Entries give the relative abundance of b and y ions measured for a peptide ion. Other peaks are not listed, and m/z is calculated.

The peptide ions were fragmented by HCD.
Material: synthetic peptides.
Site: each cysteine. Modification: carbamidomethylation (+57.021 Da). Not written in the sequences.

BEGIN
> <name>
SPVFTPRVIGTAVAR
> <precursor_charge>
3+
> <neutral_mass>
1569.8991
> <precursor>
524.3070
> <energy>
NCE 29
175.119[0.02] <y(1)>
185.092[0.14] <b(2)>
284.160[0.08] <b(3)>
431.229[0.01] <b(4)>
520.322[0.15] <y(10)²⁺>
570.846[0.25] <y(11)²⁺>
574.331[0.04] <y(6)>
644.380[1.00] <y(12)²⁺>
687.415[0.01] <y(7)>
693.914[0.58] <y(13)²⁺>
698.901[0.01] <b(14)²⁺>
742.441[0.05] <y(14)²⁺>
END

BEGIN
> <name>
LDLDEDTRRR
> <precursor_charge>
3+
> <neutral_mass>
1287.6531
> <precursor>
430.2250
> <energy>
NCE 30
175.119[0.30] <y(1)>
229.118[0.21] <b(2)>
294.688[0.31] <y(4)²⁺>
342.202[0.01] <b(3)>
352.202[0.06] <y(5)²⁺>
416.723[0.31] <y(6)²⁺>
474.236[0.24] <y(7)²⁺>
530.778[0.71] <y(8)²⁺>
557.778[0.04] <b(9)²⁺>
588.292[1.00] <y(9)²⁺>
END

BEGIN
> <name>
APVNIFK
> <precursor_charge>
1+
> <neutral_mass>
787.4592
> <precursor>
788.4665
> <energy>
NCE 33
147.113[0.07] <y(1)>
169.097[0.17] <b(2)>
268.166[0.12] <b(3)>
294.181[0.28] <y(2)>
382.208[1.00] <b(4)>
407.265[0.14] <y(3)>
495.293[0.65] <b(5)>
521.308[0.45] <y(4)>
620.377[0.05] <y(5)>
642.361[0.14] <b(6)>
717.429[0.14] <y(6)>
END

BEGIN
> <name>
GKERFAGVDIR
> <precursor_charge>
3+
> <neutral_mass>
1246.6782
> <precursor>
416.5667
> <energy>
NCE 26
175.119[0.05] <y(1)>
186.124[0.10] <b(2)>
236.137[0.02] <b(4)²⁺>
251.653[0.02] <y(4)²⁺>
288.203[1.00] <y(2)>
309.672[0.02] <b(5)²⁺>
315.166[0.01] <b(3)>
345.190[0.11] <b(6)²⁺>
373.701[0.05] <b(7)²⁺>
403.230[0.19] <y(3)>
423.235[0.08] <b(8)²⁺>
467.267[0.09] <y(8)²⁺>
471.267[0.01] <b(4)>
480.749[0.57] <b(9)²⁺>
502.298[0.03] <y(4)>
531.788[0.82] <y(9)²⁺>
537.291[0.01] <b(10)²⁺>
559.320[0.18] <y(5)>
618.336[0.01] <b(5)>
630.357[0.03] <y(6)>
689.373[0.03] <b(6)>
746.394[0.05] <b(7)>
777.425[0.01] <y(7)>
END

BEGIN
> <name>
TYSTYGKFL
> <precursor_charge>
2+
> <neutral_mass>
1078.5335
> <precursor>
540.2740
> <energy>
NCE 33
132.102[0.27] <y(1)>
265.118[0.87] <b(2)>
279.170[0.33] <y(2)>
352.150[0.27] <b(3)>
407.265[0.33] <y(3)>
464.287[0.53] <y(4)>
627.350[0.40] <y(5)>
728.398[0.20] <y(6)>
815.430[1.00] <y(7)>
END

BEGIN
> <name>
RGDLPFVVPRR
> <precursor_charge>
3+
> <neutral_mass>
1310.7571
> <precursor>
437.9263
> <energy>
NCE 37
175.119[0.59] <y(1)>
214.130[0.01] <b(2)>
214.640[0.13] <y(3)²⁺>
264.174[0.07] <y(4)²⁺>
270.150[0.10] <b(5)²⁺>
313.708[0.04] <y(5)²⁺>
329.157[0.66] <b(3)>
331.220[0.01] <y(2)>
387.243[0.02] <y(6)²⁺>
428.273[0.38] <y(3)>
435.769[0.19] <y(7)²⁺>
442.241[1.00] <b(4)>
492.311[0.09] <y(8)²⁺>
527.341[0.10] <y(4)>
539.294[0.02] <b(5)>
569.330[0.01] <b(10)²⁺>
578.335[0.10] <y(10)²⁺>
626.410[0.06] <y(5)>
686.362[0.30] <b(6)>
773.478[0.03] <y(6)>
785.430[0.07] <b(7)>
870.531[0.02] <y(7)>
END

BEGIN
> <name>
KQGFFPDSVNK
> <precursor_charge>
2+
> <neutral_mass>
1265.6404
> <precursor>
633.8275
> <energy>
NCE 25
147.113[0.11] <y(1)>
257.161[0.11] <b(2)>
261.156[0.33] <y(2)>
447.256[0.44] <y(4)>
461.251[0.11] <b(4)>
560.775[0.22] <b(10)²⁺>
569.780[0.22] <y(10)²⁺>
608.319[0.33] <b(5)>
659.336[0.67] <y(6)>
806.404[0.33] <y(7)>
820.399[0.33] <b(7)>
1006.499[0.33] <b(9)>
1010.494[1.00] <y(9)>
1120.542[0.22] <b(10)>
1138.553[0.56] <y(10)>
END

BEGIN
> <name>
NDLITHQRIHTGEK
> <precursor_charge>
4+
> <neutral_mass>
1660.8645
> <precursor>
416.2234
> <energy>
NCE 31
147.113[0.22] <y(1)>
167.092[0.02] <y(3)²⁺>
217.616[0.03] <y(4)²⁺>
230.077[0.10] <b(2)>
276.155[0.02] <y(2)>
286.145[0.02] <y(5)²⁺>
333.177[0.12] <y(3)>
343.161[0.02] <b(3)>
369.200[0.36] <y(9)³⁺>
402.883[0.87] <y(10)³⁺>
420.738[0.04] <y(7)²⁺>
434.225[0.19] <y(4)>
440.577[0.68] <y(11)³⁺>
443.906[0.05] <b(11)³⁺>
456.245[0.14] <b(4)>
478.272[0.07] <y(12)³⁺>
484.767[0.37] <y(8)²⁺>
489.759[0.03] <b(8)²⁺>
516.615[0.04] <y(13)³⁺>
546.301[0.02] <b(9)²⁺>
553.297[0.49] <y(9)²⁺>
571.283[0.07] <y(5)>
603.821[1.00] <y(10)²⁺>
660.363[0.31] <y(11)²⁺>
665.355[0.09] <b(11)²⁺>
684.367[0.03] <y(6)>
693.865[0.02] <b(12)²⁺>
774.418[0.02] <y(13)²⁺>
822.410[0.04] <b(7)>
968.527[0.05] <y(8)>
END

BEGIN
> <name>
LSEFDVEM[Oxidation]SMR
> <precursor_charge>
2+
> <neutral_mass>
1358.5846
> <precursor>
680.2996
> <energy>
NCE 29
175.119[0.13] <y(1)>
201.123[0.39] <b(2)>
306.159[0.06] <y(2)>
330.166[0.22] <b(3)>
384.673[0.03] <y(6)²⁺>
393.191[0.18] <y(3)>
477.234[0.06] <b(4)>
515.720[0.12] <y(8)²⁺>
540.227[0.29] <y(4)>
580.242[0.01] <y(9)²⁺>
592.261[0.09] <b(5)>
623.758[0.01] <y(10)²⁺>
669.269[0.93] <y(5)>
691.330[0.03] <b(6)>
768.338[0.53] <y(6)>
820.372[0.13] <b(7)>
883.365[1.00] <y(7)>
1030.433[0.90] <y(8)>
1159.476[0.40] <y(9)>
1246.508[0.40] <y(10)>
END

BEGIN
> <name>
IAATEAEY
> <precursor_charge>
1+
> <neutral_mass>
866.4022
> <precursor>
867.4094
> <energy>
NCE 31
182.081[0.28] <y(1)>
185.128[1.00] <b(2)>
256.166[0.75] <b(3)>
311.124[0.18] <y(2)>
357.213[0.42] <b(4)>
382.161[0.18] <y(3)>
486.256[0.49] <b(5)>
511.203[0.07] <y(4)>
557.293[0.31] <b(6)>
686.336[0.17] <b(7)>
END